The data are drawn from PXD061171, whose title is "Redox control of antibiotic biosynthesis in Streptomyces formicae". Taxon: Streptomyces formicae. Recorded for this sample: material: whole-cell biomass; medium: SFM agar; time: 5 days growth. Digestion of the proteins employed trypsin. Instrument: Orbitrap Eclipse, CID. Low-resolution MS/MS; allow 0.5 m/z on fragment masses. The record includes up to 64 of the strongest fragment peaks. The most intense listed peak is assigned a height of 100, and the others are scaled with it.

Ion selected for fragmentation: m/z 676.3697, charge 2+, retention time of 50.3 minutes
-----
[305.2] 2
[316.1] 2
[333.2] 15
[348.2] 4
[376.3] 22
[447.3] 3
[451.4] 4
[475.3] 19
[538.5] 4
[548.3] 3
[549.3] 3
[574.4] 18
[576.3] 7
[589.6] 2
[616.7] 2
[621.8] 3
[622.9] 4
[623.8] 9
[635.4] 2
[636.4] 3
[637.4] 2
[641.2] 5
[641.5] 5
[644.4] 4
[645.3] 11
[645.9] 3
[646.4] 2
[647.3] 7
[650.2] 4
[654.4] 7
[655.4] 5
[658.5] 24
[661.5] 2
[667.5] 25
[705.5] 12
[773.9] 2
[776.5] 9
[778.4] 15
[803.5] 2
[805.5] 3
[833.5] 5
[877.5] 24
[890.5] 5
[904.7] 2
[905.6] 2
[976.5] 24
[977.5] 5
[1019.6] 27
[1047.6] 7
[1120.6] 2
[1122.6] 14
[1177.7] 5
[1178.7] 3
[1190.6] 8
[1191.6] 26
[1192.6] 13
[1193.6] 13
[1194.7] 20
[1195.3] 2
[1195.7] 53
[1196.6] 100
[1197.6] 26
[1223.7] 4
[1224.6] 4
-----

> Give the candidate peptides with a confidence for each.
[+304.2071]-AVVMAGGEGTR, 0.99

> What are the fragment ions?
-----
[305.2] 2 [?]
[316.1] 2 [?]
[333.2] 15 [y3]
[348.2] 4 [a1]
[376.3] 22 [b1]
[447.3] 3 [a2]
[451.4] 4 [?]
[475.3] 19 [b2]
[538.5] 4 [?]
[548.3] 3 [?]
[549.3] 3 [?]
[574.4] 18 [b3]
[576.3] 7 [y6]
[589.6] 2 [?]
[616.7] 2 [?]
[621.8] 3 [?]
[622.9] 4 [?]
[623.8] 9 [?]
[635.4] 2 [?]
[636.4] 3 [?]
[637.4] 2 [?]
[641.2] 5 [?]
[641.5] 5 [?]
[644.4] 4 [?]
[645.3] 11 [?]
[645.9] 3 [?]
[646.4] 2 [?]
[647.3] 7 [y7]
[650.2] 4 [?]
[654.4] 7 [?]
[655.4] 5 [?]
[658.5] 24 [?]
[661.5] 2 [?]
[667.5] 25 [prec-H2O++]
[705.5] 12 [b4]
[773.9] 2 [?]
[776.5] 9 [b5]
[778.4] 15 [y8]
[803.5] 2 [?]
[805.5] 3 [a6]
[833.5] 5 [b6]
[877.5] 24 [y9]
[890.5] 5 [b7]
[904.7] 2 [?]
[905.6] 2 [?]
[976.5] 24 [y10]
[977.5] 5 [y10 M+1]
[1019.6] 27 [b8]
[1047.6] 7 [?]
[1120.6] 2 [?]
[1122.6] 14 [?]
[1177.7] 5 [b10]
[1178.7] 3 [b10 M+1]
[1190.6] 8 [?]
[1191.6] 26 [?]
[1192.6] 13 [?]
[1193.6] 13 [?]
[1194.7] 20 [?]
[1195.3] 2 [?]
[1195.7] 53 [?]
[1196.6] 100 [?]
[1197.6] 26 [?]
[1223.7] 4 [?]
[1224.6] 4 [?]
-----

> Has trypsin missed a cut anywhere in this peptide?
Zero.